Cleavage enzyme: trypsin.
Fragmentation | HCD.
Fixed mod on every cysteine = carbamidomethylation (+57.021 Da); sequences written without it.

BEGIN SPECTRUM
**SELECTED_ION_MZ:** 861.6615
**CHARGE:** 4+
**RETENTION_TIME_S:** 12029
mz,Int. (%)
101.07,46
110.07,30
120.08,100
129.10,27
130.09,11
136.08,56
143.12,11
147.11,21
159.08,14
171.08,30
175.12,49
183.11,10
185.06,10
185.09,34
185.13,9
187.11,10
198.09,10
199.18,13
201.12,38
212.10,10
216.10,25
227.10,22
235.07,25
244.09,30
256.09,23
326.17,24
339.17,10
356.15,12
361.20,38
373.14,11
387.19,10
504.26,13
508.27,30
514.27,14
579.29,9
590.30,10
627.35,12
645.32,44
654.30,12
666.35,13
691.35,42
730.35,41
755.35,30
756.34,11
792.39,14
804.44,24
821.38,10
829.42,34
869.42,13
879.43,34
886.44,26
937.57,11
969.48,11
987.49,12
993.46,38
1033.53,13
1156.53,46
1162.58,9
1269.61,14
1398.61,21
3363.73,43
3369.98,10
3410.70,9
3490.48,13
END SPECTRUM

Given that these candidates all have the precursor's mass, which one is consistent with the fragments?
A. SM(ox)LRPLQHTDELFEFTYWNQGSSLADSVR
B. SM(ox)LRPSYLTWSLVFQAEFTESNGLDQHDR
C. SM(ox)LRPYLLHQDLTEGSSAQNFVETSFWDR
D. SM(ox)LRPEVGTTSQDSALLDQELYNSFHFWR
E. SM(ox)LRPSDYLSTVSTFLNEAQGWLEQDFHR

Choice D, SM(ox)LRPEVGTTSQDSALLDQELYNSFHFWR.

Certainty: almost certain
Assignments:
| m/z | ion |
|---|---|
| 175.12 | y1 |
| 361.20 | y2 |
| 508.27 | y3 |
| 645.32 | y4 |
| 792.39 | y5 |
| 879.43 | y6 |
| 993.46 | y7 |
| 1156.53 | y8 |
| 1269.61 | y9 |
| 821.38 | y12++ |
| 235.07 | b2 |
| 504.26 | b4 |
| 730.35 | b6 |
| 829.42 | b7 |
| 886.44 | b8 |
| 987.49 | b9 |
| 755.35 | y11-NH3++ |
| 171.08 | b2-CH4SO |
| 666.35 | b6-CH4SO |
| 869.42 | b8-NH3 |
| 969.48 | b9-H2O |
| 579.29 | b11-H2O++ |
| 159.08 | internal-GT |
| 185.13 | internal-AL |
| 198.09 | internal-SQ-H2O |
| 216.10 | internal-SQ |
| 227.10 | internal-PE |
| 244.09 | internal-QD |
| 326.17 | internal-PEV |
| 373.14 | internal-DQE |
| 387.19 | internal-EVGT |
| 101.07 | Imm-Q |
| 110.07 | Imm-H |
| 120.08 | Imm-F |
| 136.08 | Imm-Y |